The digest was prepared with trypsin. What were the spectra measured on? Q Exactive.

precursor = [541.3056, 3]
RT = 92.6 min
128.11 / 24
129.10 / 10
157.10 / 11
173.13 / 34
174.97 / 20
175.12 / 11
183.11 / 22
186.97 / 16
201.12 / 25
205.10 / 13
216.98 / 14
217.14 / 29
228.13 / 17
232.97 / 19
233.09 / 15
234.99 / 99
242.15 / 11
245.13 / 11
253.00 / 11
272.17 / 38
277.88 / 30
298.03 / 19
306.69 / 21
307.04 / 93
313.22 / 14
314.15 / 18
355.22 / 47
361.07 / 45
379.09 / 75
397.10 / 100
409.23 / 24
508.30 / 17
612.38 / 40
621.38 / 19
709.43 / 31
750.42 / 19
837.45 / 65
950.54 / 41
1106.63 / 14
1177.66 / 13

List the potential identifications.
VTMLAGVISELVHPR - 99%

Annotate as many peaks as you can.
- 175.12: y1 +R
- 272.17: y2 +P
- 409.23: y3 +H
- 508.30: y4 +V
- 621.38: y5 +L
- 750.42: y6 +E
- 837.45: y7 +S
- 950.54: y8 +I
- 1106.63: y10 +GV
- 1177.66: y11 +A
- 201.12: b2 +VT
- 183.11: b2-H2O
- 314.15: b3-H2O
- 173.13: a2
- 228.13: AGV internal
- 242.15: LAG internal

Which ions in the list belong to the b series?
b2.